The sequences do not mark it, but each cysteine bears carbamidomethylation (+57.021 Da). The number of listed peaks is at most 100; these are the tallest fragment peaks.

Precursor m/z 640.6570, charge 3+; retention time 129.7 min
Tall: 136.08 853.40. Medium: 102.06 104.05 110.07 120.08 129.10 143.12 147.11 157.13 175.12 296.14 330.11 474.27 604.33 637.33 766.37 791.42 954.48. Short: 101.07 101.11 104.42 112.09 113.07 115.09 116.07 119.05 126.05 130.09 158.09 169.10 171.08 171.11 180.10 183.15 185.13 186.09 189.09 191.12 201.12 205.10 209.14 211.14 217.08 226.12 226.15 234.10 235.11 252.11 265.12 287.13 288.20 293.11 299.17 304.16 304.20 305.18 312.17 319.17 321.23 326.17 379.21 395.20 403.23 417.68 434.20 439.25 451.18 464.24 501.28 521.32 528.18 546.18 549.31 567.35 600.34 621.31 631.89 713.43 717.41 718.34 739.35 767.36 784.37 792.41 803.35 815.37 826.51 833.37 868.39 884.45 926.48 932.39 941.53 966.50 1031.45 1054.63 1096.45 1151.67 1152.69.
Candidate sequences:
  AVQIHGGAGYISEYAVER [very strong]
Calculated monoisotopic mass: 1918.9537 Da
Precursor mass error: -2.4 ppm
Explained intensity: 49%
Bond coverage: 12 of 17
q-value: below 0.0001
Species: Bordetella bronchiseptica
Measured neutral mass: 1918.949 Da
Residues whose order the peaks leave open: A1-V2, I4-H5, G6-G9
Assigned peaks: imm(Q) = 101.07 | imm(E) = 102.06 | imm(H) = 110.07 | imm(R-NH3) = 112.09 | imm(Y) = 136.08 | a2 = 143.12 | y1-NH3 = 158.09 | b2 = 171.11 | y1 = 175.12 | int(GGA) = 186.09 | int(SE-CO) = 189.09 | int(IS) = 201.12 | int(SE) = 217.08 | int(YA) = 235.11 | int(EY-CO) = 265.12 | y2-NH3 = 287.13 | int(EY) = 293.11 | b3 = 299.17 | y2 = 304.16 | y5(2+) = 319.17 | y3 = 403.23 | int(SEYA) = 451.18 | y4 = 474.27 | a5 = 521.32 | b5 = 549.31 | y5 = 637.33 | y6 = 766.37 | b9 = 791.42 | y7 = 853.40 | b10 = 954.48 | y8 = 966.50
Likely interfering peptide: KPLDILVATPGR [z=2] - b2 = 226.15 | y5 = 501.28 | b5 = 567.35 | y6 = 600.34 | y7 = 713.43 | y8 = 826.51 | y10 = 1054.63 | y11 = 1151.67

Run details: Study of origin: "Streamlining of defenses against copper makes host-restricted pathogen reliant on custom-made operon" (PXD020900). The sample was prepared from Bordetella bronchiseptica. Sample details: material: cells; medium: Stainer-Scholte medium. Proteolysis: trypsin. Data were collected on Q Exactive.